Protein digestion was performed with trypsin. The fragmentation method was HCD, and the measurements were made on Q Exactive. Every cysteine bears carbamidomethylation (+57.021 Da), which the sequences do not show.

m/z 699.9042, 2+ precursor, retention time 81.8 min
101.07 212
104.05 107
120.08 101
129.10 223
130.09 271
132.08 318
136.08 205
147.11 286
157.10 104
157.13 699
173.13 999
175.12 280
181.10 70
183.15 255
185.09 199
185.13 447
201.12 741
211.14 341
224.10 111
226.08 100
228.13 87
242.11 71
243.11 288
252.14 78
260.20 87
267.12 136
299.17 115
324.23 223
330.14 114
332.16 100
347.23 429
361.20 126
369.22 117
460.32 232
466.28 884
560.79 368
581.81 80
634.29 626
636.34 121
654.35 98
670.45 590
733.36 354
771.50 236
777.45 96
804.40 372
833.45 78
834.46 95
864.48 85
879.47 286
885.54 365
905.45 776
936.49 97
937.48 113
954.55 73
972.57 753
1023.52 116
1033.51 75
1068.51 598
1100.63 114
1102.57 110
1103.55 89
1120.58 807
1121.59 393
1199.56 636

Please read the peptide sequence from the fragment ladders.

For precursor m/z 699.9042 and charge 2+: neutral mass 1397.794 Da.

Series: y; read from: C-terminus; start: water plus a proton (19.018):
y1 147.11: +128.09 = K
y2 260.20: +113.09 = L/I
y3 347.23: +87.03 = S
y4 460.32: +113.09 = L/I
y6 670.45: +210.13 = perhaps L/I + P (order unknown)
y7 771.50: +101.05 = T
y8 885.54: +114.04 = N
y9 972.57: +87.03 = S
y10 1100.63: +128.06 = Q
From the last y ion to the whole peptide (MH+): 298.17 = a gap, left open

b series, N-terminal end first, starting from the mass of a proton (1.007):
b2 185.13: +184.12 = perhaps A + L/I (order unknown)
b3 299.17: +114.04 = N

Putting the steps together: [gap 184.12]NQSNT[gap 210.13]LSLK. This is not a full sequence. Read L as L or I.

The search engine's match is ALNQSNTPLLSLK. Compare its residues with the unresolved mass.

- AL: calculated 184.121, observed 184.12
- PL: calculated 210.137, observed 210.13
Peptide mass: 1397.788 Da (calculated).

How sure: near certain, 99%
Marked peaks:
- Q immonium, 101.07
- y1-H2O, 129.10
- y1-NH3, 130.09
- y1, 147.11
- a2, 157.13
- b2, 185.13
- y2, 260.20
- b3, 299.17
- int PLL, 324.23
- y3, 347.23
- y4, 460.32
- y6, 670.45
- y7, 771.50
- y8, 885.54
- y9-H2O, 954.55
- y9, 972.57
- y10, 1100.63
- b11-H2O, 1121.59
Likely co-fragmented peptide: TVMYTAVGSEWR (2+, m/z 700.34): y1 175.12, b2 201.12, b3 332.16, y2 361.20, y5 634.29, y7 804.40, y8 905.45, y9 1068.51, y10 1199.56